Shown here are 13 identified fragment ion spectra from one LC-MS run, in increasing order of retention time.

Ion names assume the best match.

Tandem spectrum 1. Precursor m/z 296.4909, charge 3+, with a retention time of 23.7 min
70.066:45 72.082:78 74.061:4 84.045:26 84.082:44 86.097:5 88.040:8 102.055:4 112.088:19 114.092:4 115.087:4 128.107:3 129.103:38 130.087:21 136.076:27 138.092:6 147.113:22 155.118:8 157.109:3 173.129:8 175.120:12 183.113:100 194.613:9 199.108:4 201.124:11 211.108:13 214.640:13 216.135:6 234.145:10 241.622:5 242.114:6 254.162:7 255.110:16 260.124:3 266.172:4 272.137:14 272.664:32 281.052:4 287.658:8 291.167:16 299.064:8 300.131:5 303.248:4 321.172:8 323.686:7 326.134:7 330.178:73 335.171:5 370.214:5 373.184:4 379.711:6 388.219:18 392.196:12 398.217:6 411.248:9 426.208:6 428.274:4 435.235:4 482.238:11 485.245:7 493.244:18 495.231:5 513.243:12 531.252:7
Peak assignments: 72.08: immonium V | 330.18: y6(2+) | 70.07: immonium P | 84.08: immonium K-17 | 129.10: y1-18 | 272.66: y5(2+) | 84.05: immonium E-18 | 147.11: y1 | 130.09: y1-17 | 112.09: immonium R-17 | 388.22: y4 | 291.17: y3 | 272.14: DR internal | 211.11: b2-18 | 482.24: b4-18 | 201.12: a2 | 234.15: y2 | 194.61: y4(2+) | 321.17: y6-18(2+) | 88.04: immonium D | 254.16: RP internal | 326.13: b3-18 | 398.22: RPGS internal | 379.71: y7(2+) | 426.21: DRPG internal | 242.11: b4-17(2+) | 216.14: y2-18 | 241.62: b4-18(2+) | 102.06: a1 | 74.06: y1(2+)
Top candidate: EVDRPGSK
Estimated confidence: 0.99
Alternatives: none close
Matched intensity: 62%; Cleavages seen: 7 of 7; Protein match: Large ribosomal subunit protein uL3 (RPL3, P39023); Organism: Homo sapiens; Measured neutral mass: 886.451 Da

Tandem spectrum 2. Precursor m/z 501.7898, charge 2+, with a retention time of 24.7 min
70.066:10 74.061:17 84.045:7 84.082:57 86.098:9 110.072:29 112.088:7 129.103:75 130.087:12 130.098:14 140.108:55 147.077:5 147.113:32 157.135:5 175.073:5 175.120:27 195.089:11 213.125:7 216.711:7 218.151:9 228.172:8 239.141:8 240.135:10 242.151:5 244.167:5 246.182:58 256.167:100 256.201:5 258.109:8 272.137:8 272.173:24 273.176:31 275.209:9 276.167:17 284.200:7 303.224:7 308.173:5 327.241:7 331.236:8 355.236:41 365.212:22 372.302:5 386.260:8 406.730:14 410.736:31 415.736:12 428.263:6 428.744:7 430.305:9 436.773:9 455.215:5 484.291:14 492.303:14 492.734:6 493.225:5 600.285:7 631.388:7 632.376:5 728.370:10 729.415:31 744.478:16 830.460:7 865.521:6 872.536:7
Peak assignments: 129.10: y1-18 | 84.08: immonium K-17 | 147.11: y1 | 110.07: immonium H | 130.09: y1-17 | 195.09: b2 | 728.37: b6 | 275.21: y2 | 86.10: immonium L/I | 600.29: b5 | 84.05: immonium E-18 | 428.74: b7(2+) | 865.52: y7 | 308.17: b3
Top candidate: HGLYEKKK
Estimated confidence: 0.90
Alternatives: none close
Matched intensity: 27%; Cleavages seen: 6 of 7; Protein match: Small ribosomal subunit protein eS24 (RPS24, P62847); Organism: Homo sapiens; Measured neutral mass: 1001.565 Da

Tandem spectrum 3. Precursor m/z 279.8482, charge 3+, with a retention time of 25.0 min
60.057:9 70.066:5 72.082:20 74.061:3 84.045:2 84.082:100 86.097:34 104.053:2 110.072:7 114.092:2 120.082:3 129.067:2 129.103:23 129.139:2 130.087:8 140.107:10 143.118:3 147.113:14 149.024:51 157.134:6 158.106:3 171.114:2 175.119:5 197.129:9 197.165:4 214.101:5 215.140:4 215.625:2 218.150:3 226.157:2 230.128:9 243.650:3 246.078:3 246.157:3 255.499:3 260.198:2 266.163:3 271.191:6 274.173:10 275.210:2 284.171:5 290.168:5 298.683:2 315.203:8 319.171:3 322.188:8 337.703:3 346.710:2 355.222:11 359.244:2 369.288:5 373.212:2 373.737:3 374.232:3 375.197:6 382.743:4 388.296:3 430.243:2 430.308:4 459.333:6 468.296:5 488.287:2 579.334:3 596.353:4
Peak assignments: 84.08: immonium K-17 | 86.10: immonium L/I | 129.10: y1-18 | 147.11: y1 | 355.22: y6(2+) | 274.17: parent-17(3+) | 322.19: ALH internal | 130.09: y1-17 | 110.07: immonium H | 290.17: y5-17(2+) | 284.17: y2 | 468.30: y4 | 596.35: y5 | 337.70: b6-17(2+) | 74.06: y1(2+) | 579.33: y5-17 | 266.16: y2-18 | 84.05: immonium Q-17 | 298.68: y5(2+) | 346.71: y6-17(2+)
Top candidate: KLQALHK
Estimated confidence: 0.98
Alternatives: none close
Matched intensity: 51%; Cleavages seen: 5 of 6; Protein match: Regulator of G-protein signaling 22 (RGS22, Q8NE09); Organism: Homo sapiens; Measured neutral mass: 836.523 Da

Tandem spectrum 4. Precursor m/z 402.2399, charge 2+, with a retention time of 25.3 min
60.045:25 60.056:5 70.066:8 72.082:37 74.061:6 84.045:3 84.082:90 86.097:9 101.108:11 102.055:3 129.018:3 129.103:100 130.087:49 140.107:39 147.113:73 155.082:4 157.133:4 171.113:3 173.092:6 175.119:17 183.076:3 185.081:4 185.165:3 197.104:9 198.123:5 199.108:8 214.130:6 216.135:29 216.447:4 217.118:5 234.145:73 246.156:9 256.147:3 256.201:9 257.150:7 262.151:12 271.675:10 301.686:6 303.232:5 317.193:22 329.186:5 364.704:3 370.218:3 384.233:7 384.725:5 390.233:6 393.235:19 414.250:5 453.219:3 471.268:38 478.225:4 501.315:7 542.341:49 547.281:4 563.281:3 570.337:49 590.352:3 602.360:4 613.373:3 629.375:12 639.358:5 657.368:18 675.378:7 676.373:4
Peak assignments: 129.10: y1-18 | 84.08: immonium K-17 | 147.11: y1 | 234.15: y2 | 570.34: b6 | 130.09: y1-17 | 542.34: a6 | 471.27: b5 | 72.08: immonium V | 216.14: y2-18 | 60.05: immonium S | 393.24: parent-18(2+) | 657.37: b7 | 629.38: a7 | 101.11: immonium K | 197.10: b2-17 | 390.23: y4 | 74.06: immonium T | 214.13: b2 | 329.19: b7(2+) | 217.12: y2-17 | 639.36: b7-18 | 414.25: b4 | 590.35: y6
Top candidate: GRTVGVSK
Estimated confidence: 0.99
Alternatives: none close
Matched intensity: 73%; Cleavages seen: 5 of 7; Protein match: Small ribosomal subunit protein uS13 (RPS18, P62269); Organism: Homo sapiens; Measured neutral mass: 802.465 Da

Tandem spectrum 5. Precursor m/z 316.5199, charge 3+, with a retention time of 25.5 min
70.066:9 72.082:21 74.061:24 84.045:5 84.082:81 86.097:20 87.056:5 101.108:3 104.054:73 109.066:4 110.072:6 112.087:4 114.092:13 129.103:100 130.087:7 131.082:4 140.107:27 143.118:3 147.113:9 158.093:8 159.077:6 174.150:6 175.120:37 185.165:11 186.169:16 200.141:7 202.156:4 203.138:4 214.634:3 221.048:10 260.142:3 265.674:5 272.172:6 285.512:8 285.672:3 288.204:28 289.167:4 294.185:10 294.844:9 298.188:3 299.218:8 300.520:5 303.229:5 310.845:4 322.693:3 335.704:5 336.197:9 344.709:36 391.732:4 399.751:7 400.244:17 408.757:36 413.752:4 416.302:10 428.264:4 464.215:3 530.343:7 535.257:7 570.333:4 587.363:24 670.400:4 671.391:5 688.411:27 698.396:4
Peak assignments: 84.08: immonium K-17 | 104.05: immonium M | 175.12: y1 | 344.71: y6(2+) | 408.76: y7(2+) | 288.20: y2 | 688.41: y6 | 587.36: y5 | 74.06: immonium T | 86.10: immonium L/I | 400.24: y7-17(2+) | 416.30: y3 | 294.19: y5(2+) | 336.20: y6-17(2+) | 158.09: y1-17 | 200.14: y3-17(2+) | 399.75: y7-18(2+) | 530.34: y4 | 159.08: TG internal | 335.70: y6-18(2+) | 87.06: immonium N | 265.67: y4(2+) | 671.39: y6-17 | 670.40: y6-18 | 131.08: TG-28 internal | 310.85: parent-17(3+) | 570.33: y5-17 | 112.09: immonium R-17 | 101.11: immonium K | 285.67: y5-17(2+) | 260.14: b2
Top candidate: MKTGNKIR
Estimated confidence: 0.99
Alternatives: none close
Matched intensity: 60%; Cleavages seen: 7 of 7; Measured neutral mass: 946.538 Da

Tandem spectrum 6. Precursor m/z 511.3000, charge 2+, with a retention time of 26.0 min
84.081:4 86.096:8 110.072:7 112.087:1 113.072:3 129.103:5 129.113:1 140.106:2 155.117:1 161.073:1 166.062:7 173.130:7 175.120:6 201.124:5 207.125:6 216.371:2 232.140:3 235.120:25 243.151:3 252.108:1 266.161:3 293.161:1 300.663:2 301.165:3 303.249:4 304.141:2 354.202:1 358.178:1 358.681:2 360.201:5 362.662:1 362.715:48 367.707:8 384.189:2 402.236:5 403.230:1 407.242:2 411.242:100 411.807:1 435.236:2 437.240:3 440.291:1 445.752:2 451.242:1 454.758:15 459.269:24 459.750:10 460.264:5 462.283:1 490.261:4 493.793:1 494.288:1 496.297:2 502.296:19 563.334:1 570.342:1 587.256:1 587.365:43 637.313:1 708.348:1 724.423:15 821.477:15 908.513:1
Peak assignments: 411.24: y7(2+) | 362.72: y6(2+) | 587.37: y5 | 235.12: PH internal | 459.27: y4 | 502.30: parent-18(2+) | 454.76: y8(2+) | 724.42: y6 | 821.48: y7 | 86.10: immonium L/I | 173.13: a2 | 110.07: immonium H | 207.13: PH-28 internal | 175.12: y1 | 360.20: y3 | 201.12: b2 | 84.08: immonium K-17 | 266.16: HK internal | 232.14: y2 | 445.75: y8-18(2+) | 435.24: b4 | 407.24: a4 | 112.09: immonium R-17 | 462.28: PHKV internal | 908.51: y8 | 570.34: y5-17 | 129.11: immonium R | 563.33: b5 | 354.20: y6-17(2+)
Top candidate: LSPHKVQGR
Estimated confidence: 0.99
Alternatives: none close
Matched intensity: 80%; Cleavages seen: 8 of 8; Protein match: Immortalization up-regulated protein (IMUP, Q9GZP8); Organism: Homo sapiens; Measured neutral mass: 1020.585 Da

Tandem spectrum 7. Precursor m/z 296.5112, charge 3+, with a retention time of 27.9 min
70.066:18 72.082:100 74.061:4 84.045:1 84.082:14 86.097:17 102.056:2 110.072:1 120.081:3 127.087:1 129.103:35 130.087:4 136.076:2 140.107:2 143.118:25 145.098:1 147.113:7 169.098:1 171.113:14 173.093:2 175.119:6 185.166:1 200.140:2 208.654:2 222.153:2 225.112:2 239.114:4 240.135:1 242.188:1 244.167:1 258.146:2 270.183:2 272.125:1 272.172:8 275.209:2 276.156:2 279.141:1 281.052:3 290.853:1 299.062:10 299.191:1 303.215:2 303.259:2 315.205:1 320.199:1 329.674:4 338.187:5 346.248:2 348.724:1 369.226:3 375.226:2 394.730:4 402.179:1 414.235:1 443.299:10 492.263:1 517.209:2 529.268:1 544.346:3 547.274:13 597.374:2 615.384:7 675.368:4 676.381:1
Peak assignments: 72.08: immonium V | 129.10: y1-18 | 86.10: immonium L/I | 84.08: immonium K-17 | 547.27: y5 | 147.11: y1 | 338.19: y6(2+) | 130.09: y1-17 | 394.73: y7(2+) | 675.37: y6 | 329.67: y6-17(2+) | 74.06: y1(2+) | 375.23: y3 | 276.16: y2 | 258.15: y2-18 | 102.06: immonium E | 84.05: immonium E-18 | 414.24: LKGD internal | 529.27: y5-18 | 242.19: LK internal | 272.13: GDV internal | 185.17: a2
Top candidate: VLKGDVEK
Estimated confidence: 0.99
Alternatives: none close
Matched intensity: 59%; Cleavages seen: 6 of 7; Protein match: Actin-related protein 2 (ACTR2, P61160); Organism: Homo sapiens; Measured neutral mass: 886.512 Da
Likely interfering peptide: VAVATPAKK (3+), giving 171.11: b2 | 270.18: b3 | 275.21: y2 | 346.25: y3 | 443.30: y4 | 544.35: y5 | 615.38: y6

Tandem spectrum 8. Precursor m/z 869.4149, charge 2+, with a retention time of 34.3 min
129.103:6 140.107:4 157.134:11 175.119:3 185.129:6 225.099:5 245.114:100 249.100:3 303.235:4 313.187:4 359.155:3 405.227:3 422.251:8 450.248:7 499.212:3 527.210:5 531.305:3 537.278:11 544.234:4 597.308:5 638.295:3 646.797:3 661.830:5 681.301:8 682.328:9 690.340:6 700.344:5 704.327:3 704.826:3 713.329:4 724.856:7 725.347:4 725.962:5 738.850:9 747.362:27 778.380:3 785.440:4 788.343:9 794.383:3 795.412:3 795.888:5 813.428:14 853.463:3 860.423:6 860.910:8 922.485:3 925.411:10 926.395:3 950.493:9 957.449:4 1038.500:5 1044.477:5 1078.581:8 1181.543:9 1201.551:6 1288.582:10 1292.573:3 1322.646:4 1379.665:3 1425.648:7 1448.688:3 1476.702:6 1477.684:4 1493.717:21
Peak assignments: 245.11: y2 | 747.36: b13(2+) | 1493.72: b13 | 813.43: b7 | 157.13: a2 | 537.28: b5 | 1288.58: y11 | 925.41: y8 | 738.85: b13-17(2+) | 950.49: b8 | 682.33: b6-18 | 788.34: y7 | 422.25: a4 | 1078.58: b9 | 860.91: parent-17(2+) | 1425.65: y12 | 450.25: b4 | 690.34: b12(2+) | 185.13: b2 | 1476.70: b13-17 | 1201.55: y10 | 795.89: b14(2+) | 597.31: b10(2+) | 700.34: b6 | 661.83: b11(2+) | 225.10: HS internal | 527.21: y5-18 | 313.19: b3 | 1322.65: b11 | 713.33: y12(2+) | 922.49: a8 | 1379.67: b12 | 704.83: y12-18(2+) iso1 | 359.16: y3 | 795.41: b7-18 | 704.33: y12-18(2+)
Top candidate: ALQHSYLHKDEGNPE
Estimated confidence: 0.99
Alternatives: none close
Matched intensity: 75%; Cleavages seen: 13 of 14; Protein match: Cyclin-dependent kinase 4 (CDK4, P11802); Organism: Homo sapiens; Measured neutral mass: 1736.815 Da

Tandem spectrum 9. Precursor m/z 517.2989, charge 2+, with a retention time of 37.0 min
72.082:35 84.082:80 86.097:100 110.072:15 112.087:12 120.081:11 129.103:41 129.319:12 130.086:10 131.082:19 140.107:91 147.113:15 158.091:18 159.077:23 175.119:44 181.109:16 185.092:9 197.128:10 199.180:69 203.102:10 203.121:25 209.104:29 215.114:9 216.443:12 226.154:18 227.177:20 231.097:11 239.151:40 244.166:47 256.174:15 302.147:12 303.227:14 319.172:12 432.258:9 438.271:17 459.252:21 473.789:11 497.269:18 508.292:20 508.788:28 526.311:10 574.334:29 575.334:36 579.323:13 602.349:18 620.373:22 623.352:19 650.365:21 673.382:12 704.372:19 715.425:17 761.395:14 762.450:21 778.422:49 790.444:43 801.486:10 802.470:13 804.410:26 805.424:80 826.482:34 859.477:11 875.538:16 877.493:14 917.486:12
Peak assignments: 86.10: immonium L/I | 778.42: y7 | 175.12: y1 | 239.15: b2-17 | 72.08: immonium V | 508.79: parent-17(2+) | 459.25: y8-17(2+) | 650.37: y6 | 508.29: parent-18(2+) | 602.35: b5 | 158.09: y1-17 | 715.43: b6 | 256.17: b2 | 761.40: y7-17 | 802.47: b7 | 579.32: y5 | 319.17: y3 | 112.09: immonium R-17 | 302.15: y3-17 | 917.49: y8-17 | 859.48: b8 | 120.08: immonium F | 432.26: y4 | 215.11: y2-17
Top candidate: VRQAFLSGR
Estimated confidence: 0.99
Alternatives: none close
Matched intensity: 35%; Cleavages seen: 7 of 8; Protein match: Aldehyde dehydrogenase family 3 member A2 (ALDH3A2, P51648); Organism: Homo sapiens; Measured neutral mass: 1032.583 Da

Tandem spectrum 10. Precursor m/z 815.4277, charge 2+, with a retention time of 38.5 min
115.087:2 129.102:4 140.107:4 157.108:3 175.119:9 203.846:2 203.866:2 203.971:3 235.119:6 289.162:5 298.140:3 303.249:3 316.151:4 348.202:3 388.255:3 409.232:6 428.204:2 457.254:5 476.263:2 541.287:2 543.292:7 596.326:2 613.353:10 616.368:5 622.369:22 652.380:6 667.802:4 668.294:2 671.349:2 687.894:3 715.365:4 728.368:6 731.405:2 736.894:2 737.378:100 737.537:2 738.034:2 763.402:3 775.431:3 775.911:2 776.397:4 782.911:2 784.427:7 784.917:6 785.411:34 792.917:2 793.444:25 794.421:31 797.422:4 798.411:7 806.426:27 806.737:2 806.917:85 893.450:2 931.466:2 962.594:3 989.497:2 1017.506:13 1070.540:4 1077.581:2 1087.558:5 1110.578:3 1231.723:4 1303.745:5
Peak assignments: 806.92: parent-17(2+) | 806.43: parent-18(2+) | 1017.51: b9 | 613.35: y6 | 175.12: y1 | 543.29: b5 | 728.37: b14(2+) | 1087.56: y10 | 289.16: y3 | 1070.54: y10-17 | 316.15: b3 | 298.14: b3-18 | 157.11: y1-18 | 671.35: b12(2+) | 596.33: y6-17
Top candidate: [Acetyl]-TTAARPTFEPARGGR
Estimated confidence: 0.90
Alternatives: none close
Matched intensity: 34%; Cleavages seen: 5 of 14; Protein match: Spliceosome-associated protein CWC15 homolog (CWC15, Q9P013); Organism: Homo sapiens; Measured neutral mass: 1628.841 Da

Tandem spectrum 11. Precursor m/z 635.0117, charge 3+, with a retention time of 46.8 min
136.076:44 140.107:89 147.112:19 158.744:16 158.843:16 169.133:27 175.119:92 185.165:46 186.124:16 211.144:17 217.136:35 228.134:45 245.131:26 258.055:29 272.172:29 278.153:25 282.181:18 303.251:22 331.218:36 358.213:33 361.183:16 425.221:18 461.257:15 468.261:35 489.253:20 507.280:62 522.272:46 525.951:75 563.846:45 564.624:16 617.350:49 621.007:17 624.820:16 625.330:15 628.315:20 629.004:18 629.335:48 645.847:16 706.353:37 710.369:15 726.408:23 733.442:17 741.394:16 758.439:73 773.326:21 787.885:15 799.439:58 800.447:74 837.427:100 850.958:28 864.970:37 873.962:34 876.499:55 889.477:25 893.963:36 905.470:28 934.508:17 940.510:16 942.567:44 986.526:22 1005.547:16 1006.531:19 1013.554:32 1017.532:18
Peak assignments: 837.43: y13-17(2+) | 175.12: y1 | 525.95: y12(3+) | 800.45: b13(2+) | 758.44: y6 | 629.34: parent-17(3+) | 185.17: a2 | 136.08: immonium Y | 864.97: b14(2+) | 893.96: y14-17(2+) | 889.48: b7 | 726.41: b6 | 628.32: y5-17 | 1017.53: b8 | 629.00: parent-18(3+) | 741.39: y6-17 | 645.85: y10(2+) | 361.18: y3 | 710.37: y11(2+)
Top candidate: VIDRELYQQLQRGER
Estimated confidence: 0.99
Alternatives: none close
Matched intensity: 38%; Cleavages seen: 10 of 14; Protein match: Plectin (PLEC, Q15149); Organism: Homo sapiens; Measured neutral mass: 1902.013 Da

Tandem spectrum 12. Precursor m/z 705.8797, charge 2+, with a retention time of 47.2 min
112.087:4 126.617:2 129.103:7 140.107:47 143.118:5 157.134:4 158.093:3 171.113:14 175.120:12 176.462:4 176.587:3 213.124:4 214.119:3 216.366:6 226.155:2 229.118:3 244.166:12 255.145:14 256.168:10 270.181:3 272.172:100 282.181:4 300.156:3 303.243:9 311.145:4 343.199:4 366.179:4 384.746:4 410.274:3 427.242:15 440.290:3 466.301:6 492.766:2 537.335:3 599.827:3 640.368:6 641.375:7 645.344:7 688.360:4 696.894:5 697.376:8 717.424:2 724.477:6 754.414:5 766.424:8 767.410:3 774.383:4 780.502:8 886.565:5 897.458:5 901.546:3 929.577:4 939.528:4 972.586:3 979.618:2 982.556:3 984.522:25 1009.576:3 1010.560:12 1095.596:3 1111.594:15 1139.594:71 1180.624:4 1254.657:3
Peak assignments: 272.17: y2 | 1139.59: b10 | 984.52: y8 | 1111.59: a10 | 427.24: b4 | 255.15: y2-17 | 175.12: y1 | 1010.56: b9 | 697.38: parent-17(2+) | 766.42: b7 | 645.34: y5 | 897.46: b8 | 1180.62: y10-17 | 774.38: y6 | 112.09: immonium R-17 | 982.56: a9 | 214.12: b2 | 158.09: y1-17 | 492.77: y8(2+)
Top candidate: VNGRPLEMIEPR
Estimated confidence: 0.99
Alternatives: none close
Matched intensity: 56%; Cleavages seen: 8 of 11; Protein match: Small ribosomal subunit protein uS9 (RPS16, P62249); Organism: Homo sapiens; Measured neutral mass: 1409.745 Da

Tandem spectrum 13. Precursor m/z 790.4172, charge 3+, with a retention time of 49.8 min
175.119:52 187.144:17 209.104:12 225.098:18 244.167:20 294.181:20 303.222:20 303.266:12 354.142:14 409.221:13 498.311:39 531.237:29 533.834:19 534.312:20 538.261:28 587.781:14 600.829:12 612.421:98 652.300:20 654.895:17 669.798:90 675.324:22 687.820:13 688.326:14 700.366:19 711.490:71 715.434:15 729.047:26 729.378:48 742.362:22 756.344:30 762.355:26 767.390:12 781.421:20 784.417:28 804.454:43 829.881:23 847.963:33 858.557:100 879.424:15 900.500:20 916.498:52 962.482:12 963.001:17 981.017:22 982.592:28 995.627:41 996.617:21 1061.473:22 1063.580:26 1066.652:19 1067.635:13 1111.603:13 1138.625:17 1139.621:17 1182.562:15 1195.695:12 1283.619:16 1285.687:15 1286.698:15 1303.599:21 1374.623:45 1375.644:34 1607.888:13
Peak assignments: 858.56: y7 | 612.42: y5 | 711.49: y6 | 916.50: y16(2+) | 175.12: y1 | 729.38: y19(3+) iso1 | 1374.62: b13 | 804.45: y14(2+) | 995.63: y8 | 498.31: y8(2+) | 847.96: y15(2+) | 756.34: b14(2+) | 531.24: b10(2+) | 784.42: parent-18(3+) | 538.26: b5 | 762.36: b7 | 729.05: y19(3+) | 829.88: b15(2+) | 1061.47: b10 | 981.02: y17(2+) | 675.32: b6 | 1303.60: b12 | 652.30: b12(2+) | 244.17: a3 | 533.83: y9(2+) | 1066.65: y9 | 225.10: SH internal | 654.90: y11(2+) | 879.42: b16(2+) | 688.33: b13(2+) iso1 | 587.78: b11(2+) | 354.14: SHE internal | 409.22: b4 | 687.82: b13(2+) | 1607.89: y14 | 1195.70: y10 | 209.10: AH internal
Top candidate: AISHEHSPSDLEAHFVPLVKR
Estimated confidence: 0.99
Alternatives: none close
Matched intensity: 67%; Cleavages seen: 13 of 20; Protein match: Serine/threonine-protein phosphatase 2A 65 kDa regulatory subunit A alpha isoform (PPP2R1A, P30153); Organism: Homo sapiens; Measured neutral mass: 2368.230 Da

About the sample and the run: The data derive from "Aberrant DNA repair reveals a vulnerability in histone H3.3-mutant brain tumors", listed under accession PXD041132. The sample derives from Homo sapiens. The study asks how pediatric glioma histone H3.3 mutations (K27M, G34R, G34V) affect histone modifications alongside aberrant DNA repair. U2OS cells expressing SNAP-tagged wild-type or mutant H3.3 were extracted, and histone bands were profiled for post-translational modifications by label-free LC-MS/MS, with solvent blanks included. Protein cleavage by trypsin. Which instrument and fragmentation? Q Exactive HF and HCD.